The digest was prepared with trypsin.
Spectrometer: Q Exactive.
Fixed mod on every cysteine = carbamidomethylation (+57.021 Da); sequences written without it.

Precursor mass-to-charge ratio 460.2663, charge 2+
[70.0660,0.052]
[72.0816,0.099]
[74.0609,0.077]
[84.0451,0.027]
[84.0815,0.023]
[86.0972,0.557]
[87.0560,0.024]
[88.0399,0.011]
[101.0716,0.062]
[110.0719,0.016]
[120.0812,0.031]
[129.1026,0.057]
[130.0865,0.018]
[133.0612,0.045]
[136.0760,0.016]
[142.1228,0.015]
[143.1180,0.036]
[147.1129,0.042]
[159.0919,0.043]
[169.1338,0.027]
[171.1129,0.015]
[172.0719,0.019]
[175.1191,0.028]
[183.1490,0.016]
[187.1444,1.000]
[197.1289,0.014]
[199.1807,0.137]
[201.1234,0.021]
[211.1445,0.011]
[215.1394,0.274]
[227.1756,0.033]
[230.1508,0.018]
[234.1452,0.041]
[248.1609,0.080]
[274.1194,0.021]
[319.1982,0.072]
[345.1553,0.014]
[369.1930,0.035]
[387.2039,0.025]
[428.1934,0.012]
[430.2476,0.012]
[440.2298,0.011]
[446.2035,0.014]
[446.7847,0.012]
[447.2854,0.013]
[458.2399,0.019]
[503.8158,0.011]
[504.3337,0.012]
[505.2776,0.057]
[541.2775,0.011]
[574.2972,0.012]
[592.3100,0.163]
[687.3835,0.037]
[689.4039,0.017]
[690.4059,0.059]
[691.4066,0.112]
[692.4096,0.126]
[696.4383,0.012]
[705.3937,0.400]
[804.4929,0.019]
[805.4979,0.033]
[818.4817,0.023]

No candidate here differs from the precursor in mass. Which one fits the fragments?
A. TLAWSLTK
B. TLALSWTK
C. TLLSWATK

Option C, TLLSWATK.

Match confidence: 99%
Fragment matches: y1 = 147.1129 | y2 = 248.1609 | y3 = 319.1982 | y4 = 505.2776 | y5 = 592.3100 | y6 = 705.3937 | y7 = 818.4817 | b2 = 215.1394 | y1-H2O = 129.1026 | y1-NH3 = 130.0865 | y2-H2O = 230.1508 | y5-H2O = 574.2972 | y6-H2O = 687.3835 | b2-H2O = 197.1289 | a1 = 74.0609 | a2 = 187.1444 | int(LL-CO) = 199.1807 | int(LS) = 201.1234 | int(LL) = 227.1756 | int(SW) = 274.1194 | int(SWA) = 345.1553 | int(LSW-H2O) = 369.1930 | int(LSW) = 387.2039 | int(SWAT) = 446.2035 | int(LSWA) = 458.2399 | Imm-K-NH3 = 84.0815 | Imm-L/I = 86.0972 | Imm-W = 159.0919